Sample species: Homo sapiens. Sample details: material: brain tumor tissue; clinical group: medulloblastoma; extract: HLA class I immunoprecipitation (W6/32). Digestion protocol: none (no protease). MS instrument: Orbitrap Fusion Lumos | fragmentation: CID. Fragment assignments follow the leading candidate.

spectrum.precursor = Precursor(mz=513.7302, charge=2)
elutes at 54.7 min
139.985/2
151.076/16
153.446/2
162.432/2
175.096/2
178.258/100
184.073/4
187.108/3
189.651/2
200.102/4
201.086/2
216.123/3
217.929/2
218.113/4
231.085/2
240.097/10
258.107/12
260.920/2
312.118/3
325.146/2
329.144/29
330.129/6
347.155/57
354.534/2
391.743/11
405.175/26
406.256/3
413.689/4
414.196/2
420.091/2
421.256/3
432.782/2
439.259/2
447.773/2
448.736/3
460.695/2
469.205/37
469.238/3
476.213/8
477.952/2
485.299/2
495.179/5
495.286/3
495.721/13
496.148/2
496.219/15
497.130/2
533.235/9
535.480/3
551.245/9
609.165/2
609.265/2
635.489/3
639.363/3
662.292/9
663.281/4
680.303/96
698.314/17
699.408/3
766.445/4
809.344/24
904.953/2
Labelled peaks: y2 +QA 218.113; y3 +E 347.155; y5 +GF 551.245; y6 +F 698.314; b2 +QE 258.107; b3 +A 329.144; b4 +F 476.213; b5 +G 533.235; b6 +F 680.303; b7 +E 809.344; y2-H2O 200.102; y2-NH3 201.086; y3-NH3 330.129; b2-H2O 240.097; b3-NH3 312.118; b6-H2O 662.292; b6-NH3 663.281; FEQ internal 405.175
Top candidate: QEAFGFEQA
Confidence in the match: firm, 99%
Chemical formula: C46H63N11O16; Theoretical neutral mass: 1025.4454 Da; Intensity explained: 53%; Protein match: Lysine-specific demethylase 5B (KDM5B, Q9UGL1); Taxon: Homo sapiens